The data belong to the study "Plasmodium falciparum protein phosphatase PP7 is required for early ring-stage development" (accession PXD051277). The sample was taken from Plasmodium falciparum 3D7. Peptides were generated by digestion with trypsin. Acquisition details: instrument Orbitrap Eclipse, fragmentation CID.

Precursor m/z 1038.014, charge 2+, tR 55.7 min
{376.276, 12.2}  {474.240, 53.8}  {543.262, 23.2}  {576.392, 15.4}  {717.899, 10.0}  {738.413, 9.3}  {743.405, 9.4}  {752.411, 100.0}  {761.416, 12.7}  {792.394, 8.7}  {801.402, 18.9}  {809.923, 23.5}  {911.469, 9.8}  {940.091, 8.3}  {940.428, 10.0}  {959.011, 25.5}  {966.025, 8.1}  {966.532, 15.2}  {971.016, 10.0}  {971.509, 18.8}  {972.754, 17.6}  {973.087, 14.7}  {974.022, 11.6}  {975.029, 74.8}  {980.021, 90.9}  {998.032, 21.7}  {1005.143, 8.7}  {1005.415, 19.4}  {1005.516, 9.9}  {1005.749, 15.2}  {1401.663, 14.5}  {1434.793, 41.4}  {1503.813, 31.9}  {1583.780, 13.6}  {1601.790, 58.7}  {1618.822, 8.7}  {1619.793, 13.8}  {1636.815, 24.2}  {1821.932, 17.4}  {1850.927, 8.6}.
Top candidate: (tmt)-EDS(ph)PNTRFNESIK(tmt), 0.99
Modified residues: a TMT 6/10/11-plex tag on the N-terminus, phosphorylation on S3 and a TMT 6/10/11-plex tag on K13
Backbone bonds with an ion: 4 of 12
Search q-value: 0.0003
Organism: Plasmodium falciparum
Measured neutral mass: 2074.013 Da
Residues the ladder does not order: E1-D2, P4-E10, S11-I12
Ions assigned: y1 = 376.276; y3 = 576.392; y10 = 1434.793; y10^2 = 717.899; y11 = 1601.790; y11^2 = 801.402; b2 = 474.240; y11-H3PO4 = 1503.813; y11-H2O = 1583.780; y11-H3PO4^2 = 752.411; y11-H2O^2 = 792.394; y12-H3PO4^2 = 809.923; b3-H3PO4 = 543.262; b10-H3PO4 = 1401.663